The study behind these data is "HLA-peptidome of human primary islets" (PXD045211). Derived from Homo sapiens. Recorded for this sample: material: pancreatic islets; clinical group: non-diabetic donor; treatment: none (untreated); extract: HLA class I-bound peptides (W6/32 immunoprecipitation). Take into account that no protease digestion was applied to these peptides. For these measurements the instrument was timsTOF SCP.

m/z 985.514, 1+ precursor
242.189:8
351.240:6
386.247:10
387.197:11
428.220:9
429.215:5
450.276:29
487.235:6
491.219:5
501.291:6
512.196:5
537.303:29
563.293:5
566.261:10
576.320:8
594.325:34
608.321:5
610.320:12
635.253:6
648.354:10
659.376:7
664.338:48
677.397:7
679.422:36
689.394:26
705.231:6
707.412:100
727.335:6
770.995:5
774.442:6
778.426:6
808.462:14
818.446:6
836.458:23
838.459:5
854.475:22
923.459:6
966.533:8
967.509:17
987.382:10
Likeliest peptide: [-17.0265]-QPLKSGIEM
Confidence: firm
Modified residues: cyclisation to pyroglutamate on the N-terminus
Calculated mass: 984.4950 Da
Intensity explained: 67%
Bonds covered: 6 of 8
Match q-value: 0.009
Protein: Peroxisome biogenesis factor 2 (PEX2, P28328)
Position in protein: 291-299
Species: Homo sapiens
Labelled peaks: {"b7": 707.412, "y6": 664.338, "a7": 679.422, "b6": 594.325, "b4": 450.276, "b5": 537.303, "b7-18": 689.394, "b8": 836.458, "precursor-18": 967.509, "a8": 808.462, "int. LKSG": 386.247, "b6-18": 576.320, "int. LK": 242.189, "b8-18": 818.446}